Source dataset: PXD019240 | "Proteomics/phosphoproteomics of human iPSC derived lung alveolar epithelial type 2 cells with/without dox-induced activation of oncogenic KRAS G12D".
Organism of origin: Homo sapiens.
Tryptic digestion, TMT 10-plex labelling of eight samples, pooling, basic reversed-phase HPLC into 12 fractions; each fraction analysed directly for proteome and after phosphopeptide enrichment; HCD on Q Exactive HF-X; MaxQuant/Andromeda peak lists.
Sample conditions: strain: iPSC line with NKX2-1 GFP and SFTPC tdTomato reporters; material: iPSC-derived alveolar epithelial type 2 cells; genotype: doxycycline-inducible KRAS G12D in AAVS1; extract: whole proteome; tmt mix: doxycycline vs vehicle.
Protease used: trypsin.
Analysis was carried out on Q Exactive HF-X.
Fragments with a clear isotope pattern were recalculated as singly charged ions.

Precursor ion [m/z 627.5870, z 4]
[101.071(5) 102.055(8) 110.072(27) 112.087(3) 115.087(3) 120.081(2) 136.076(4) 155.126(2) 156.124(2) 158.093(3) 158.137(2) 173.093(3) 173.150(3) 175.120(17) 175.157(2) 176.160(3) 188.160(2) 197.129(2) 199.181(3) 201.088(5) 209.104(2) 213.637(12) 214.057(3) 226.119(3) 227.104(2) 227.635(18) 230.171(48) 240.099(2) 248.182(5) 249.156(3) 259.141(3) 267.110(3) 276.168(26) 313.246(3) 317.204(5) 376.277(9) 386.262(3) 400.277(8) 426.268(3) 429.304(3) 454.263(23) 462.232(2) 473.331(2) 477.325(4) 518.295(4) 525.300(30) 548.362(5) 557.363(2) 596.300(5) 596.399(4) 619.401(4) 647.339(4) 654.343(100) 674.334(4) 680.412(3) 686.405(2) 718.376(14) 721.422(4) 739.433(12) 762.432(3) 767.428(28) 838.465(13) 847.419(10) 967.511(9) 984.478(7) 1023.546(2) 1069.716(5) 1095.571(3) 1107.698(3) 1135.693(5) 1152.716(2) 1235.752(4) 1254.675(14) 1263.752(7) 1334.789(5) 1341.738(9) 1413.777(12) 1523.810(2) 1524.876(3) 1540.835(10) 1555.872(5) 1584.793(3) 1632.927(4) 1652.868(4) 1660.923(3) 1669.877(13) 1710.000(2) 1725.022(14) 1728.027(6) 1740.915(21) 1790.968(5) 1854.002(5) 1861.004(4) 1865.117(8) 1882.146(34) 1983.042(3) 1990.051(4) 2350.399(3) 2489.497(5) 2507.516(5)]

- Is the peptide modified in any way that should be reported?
  Yes, the peptide bears a TMT 6/10/11-plex tag on the N-terminus and a TMT 6/10/11-plex tag on K10.

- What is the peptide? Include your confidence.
  [TMT6plex]-SHAEIAEQAK[TMT6plex]HEAEIETR [0.99]

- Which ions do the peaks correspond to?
  101.071 immonium Q
102.055 immonium E
110.072 immonium H
112.087 immonium R-NH3
158.093 y_1-NH3
173.093 internal AE-CO
175.120 y_1
201.088 internal AE
209.104 internal HA
227.635 b_2++
230.171 tag ion
259.141 y_2-NH3
267.110 internal HE
276.168 y_2
317.204 b_1
426.268 a_2
429.304 internal AK[TMT6plex]
454.263 b_2
518.295 y_4
525.300 b_3
557.363 internal QAK[TMT6plex]
647.339 y_5
654.343 b_4
686.405 internal EQAK[TMT6plex]
718.376 y_6
739.433 a_5
762.432 b_10++
767.428 b_5
838.465 b_6
847.419 y_7
967.511 b_7
984.478 y_8
1095.571 b_8
1341.738 y_9
1523.810 y_11-NH3
1540.835 y_11
1632.927 a_11
1660.923 b_11
1669.877 y_12
1740.915 y_13
1854.002 y_14
1861.004 b_13
1983.042 y_15
1990.051 b_14

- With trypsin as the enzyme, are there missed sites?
  Yes, 1: after K10.

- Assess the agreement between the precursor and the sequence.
  A theoretical m/z of 627.5868 puts the error at +0.3 ppm.